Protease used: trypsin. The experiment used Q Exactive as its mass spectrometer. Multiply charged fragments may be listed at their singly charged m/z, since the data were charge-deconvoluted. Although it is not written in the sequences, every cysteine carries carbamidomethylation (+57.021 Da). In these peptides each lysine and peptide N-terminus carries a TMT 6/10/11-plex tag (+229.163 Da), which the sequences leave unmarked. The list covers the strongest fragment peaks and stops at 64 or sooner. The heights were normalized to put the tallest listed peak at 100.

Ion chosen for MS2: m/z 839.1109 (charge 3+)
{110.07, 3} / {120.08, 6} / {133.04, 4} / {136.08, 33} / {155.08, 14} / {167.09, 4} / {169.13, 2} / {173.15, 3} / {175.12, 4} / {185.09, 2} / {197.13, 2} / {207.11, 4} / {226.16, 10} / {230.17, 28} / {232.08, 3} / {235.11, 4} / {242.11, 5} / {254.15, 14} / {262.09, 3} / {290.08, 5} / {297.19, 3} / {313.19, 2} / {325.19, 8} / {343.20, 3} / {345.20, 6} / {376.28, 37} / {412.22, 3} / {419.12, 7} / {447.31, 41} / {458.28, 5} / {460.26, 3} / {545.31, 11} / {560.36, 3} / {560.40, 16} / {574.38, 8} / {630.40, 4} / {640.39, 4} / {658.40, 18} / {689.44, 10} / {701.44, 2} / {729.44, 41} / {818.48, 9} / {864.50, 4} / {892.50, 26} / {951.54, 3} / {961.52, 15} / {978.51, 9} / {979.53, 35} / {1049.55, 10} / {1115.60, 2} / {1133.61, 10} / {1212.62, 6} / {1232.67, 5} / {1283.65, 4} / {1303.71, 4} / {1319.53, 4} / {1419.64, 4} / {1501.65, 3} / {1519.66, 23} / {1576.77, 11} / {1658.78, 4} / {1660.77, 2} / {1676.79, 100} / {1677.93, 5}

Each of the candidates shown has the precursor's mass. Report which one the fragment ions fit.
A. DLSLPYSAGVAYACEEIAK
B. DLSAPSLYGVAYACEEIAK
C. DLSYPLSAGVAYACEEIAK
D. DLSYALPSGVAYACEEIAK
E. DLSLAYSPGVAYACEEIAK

Result: E, DLSLAYSPGVAYACEEIAK.

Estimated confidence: 0.99
Matched peaks: 376.28 = y(1)+; 447.31 = y(2)+; 560.40 = y(3)+; 689.44 = y(4)+; 818.48 = y(5)+; 978.51 = y(6)+; 1049.55 = y(7)+; 1212.62 = y(8)+; 1283.65 = y(9)+; 345.20 = b(1)+; 458.28 = b(2)+; 545.31 = b(3)+; 658.40 = b(4)+; 729.44 = b(5)+; 892.50 = b(6)+; 979.53 = b(7)+; 1133.61 = b(9)+; 1232.67 = b(10)+; 1303.71 = b(11)+; 640.39 = b(4)-H2O+; 961.52 = b(7)-H2O+; 1115.60 = b(9)-H2O+; 630.40 = a(4)+; 701.44 = a(5)+; 864.50 = a(6)+; 951.54 = a(7)+; 155.08 = int(PG); 185.09 = int(SP); 207.11 = int(AY-CO); 232.08 = int(AC); 235.11 = int(AY); 242.11 = int(SPG); 254.15 = int(PGV); 262.09 = int(CE-CO); 290.08 = int(CE); 325.19 = int(PGVA); 419.12 = int(CEE); 133.04 = Imm-C(cam); 136.08 = Imm-Y; 230.17 = tag ion